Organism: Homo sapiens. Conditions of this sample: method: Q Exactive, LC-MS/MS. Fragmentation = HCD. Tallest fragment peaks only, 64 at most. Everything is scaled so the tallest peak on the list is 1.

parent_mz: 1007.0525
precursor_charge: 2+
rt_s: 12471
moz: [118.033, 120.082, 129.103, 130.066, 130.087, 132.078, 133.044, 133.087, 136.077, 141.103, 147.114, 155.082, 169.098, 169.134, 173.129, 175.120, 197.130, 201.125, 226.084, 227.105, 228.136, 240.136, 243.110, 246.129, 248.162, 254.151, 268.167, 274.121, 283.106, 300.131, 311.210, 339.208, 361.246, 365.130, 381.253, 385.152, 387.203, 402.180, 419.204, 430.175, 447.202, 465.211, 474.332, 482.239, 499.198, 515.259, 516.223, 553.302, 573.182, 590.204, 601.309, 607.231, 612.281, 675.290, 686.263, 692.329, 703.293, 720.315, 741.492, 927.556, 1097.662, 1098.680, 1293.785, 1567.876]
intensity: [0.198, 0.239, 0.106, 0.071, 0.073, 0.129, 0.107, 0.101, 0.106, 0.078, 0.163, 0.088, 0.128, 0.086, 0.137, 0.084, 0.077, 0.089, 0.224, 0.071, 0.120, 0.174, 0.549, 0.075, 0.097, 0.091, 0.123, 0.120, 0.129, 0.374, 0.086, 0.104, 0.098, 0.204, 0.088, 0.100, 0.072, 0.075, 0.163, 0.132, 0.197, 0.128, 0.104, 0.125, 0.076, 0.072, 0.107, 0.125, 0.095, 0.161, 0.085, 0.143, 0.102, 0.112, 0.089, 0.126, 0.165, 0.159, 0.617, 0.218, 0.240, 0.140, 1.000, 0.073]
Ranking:
* NQGFC[+57.0215]IPVGLGEPGLLLTK 0.99
Monoisotopic mass: 2012.0765 Da; Mass error: +6.9 ppm; Cleavages seen: 12 of 18; Taxon: Homo sapiens; Observed mass: 2012.090 Da
Assignments:
120.082: imm F
129.103: y1-18
130.087: y1-17
133.044: imm C(cam)
147.114: y1
155.082: int. PG
169.134: int. PV-28
197.130: int. PV
226.084: b2-17
227.105: int. EP
228.136: int. GLG
243.110: b2
248.162: y2
254.151: int. PVG
268.167: int. PGL
283.106: b3-17
300.131: b3
361.246: y3
365.130: int. GFC[+57.0215]
381.253: int. PGLL
419.204: a4
430.175: b4-17
447.202: b4
474.332: y4
553.302: int. PVGLGE
590.204: b5-17
607.231: b5
703.293: b6-17
720.315: b6
741.492: y7
927.556: y9
1097.662: y11
1293.785: y13